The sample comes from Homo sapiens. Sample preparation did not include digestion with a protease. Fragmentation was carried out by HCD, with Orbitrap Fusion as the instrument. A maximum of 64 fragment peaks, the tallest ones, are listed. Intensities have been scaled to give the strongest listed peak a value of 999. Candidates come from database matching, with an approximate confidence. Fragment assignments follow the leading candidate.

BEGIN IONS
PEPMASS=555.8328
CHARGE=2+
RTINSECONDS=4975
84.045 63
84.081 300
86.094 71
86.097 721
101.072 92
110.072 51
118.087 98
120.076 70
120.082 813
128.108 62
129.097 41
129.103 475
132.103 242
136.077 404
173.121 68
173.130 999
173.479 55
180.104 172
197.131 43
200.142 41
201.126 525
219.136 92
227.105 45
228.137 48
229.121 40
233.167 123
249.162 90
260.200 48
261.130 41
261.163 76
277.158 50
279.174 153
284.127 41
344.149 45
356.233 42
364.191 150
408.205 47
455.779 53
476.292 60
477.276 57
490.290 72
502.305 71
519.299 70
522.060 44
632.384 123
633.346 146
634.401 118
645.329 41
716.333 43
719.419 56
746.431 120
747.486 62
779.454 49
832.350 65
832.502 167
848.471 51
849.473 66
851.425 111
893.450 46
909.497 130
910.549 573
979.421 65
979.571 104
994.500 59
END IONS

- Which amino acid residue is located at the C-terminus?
  L/I (leucine or isoleucine).

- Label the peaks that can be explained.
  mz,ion
173.13,a2
120.08,imm. F
86.10,imm. L/I
910.55,y7
201.13,b2
136.08,imm. Y
84.08,imm. K-NH3
132.10,y1
832.50,b7
279.17,y2
364.19,b3
634.40,y5
979.57,b8
249.16,int(YI-CO)
261.16,y2-H2O
490.29,b8++
519.30,int(YIKN)
747.49,y6
477.28,b4
719.42,b6
455.78,y7++
277.16,int(YI)
228.14,int(NI)
356.23,int(IKN)
200.14,int(NI-CO)

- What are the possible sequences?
  TVYIKNIFL, almost certain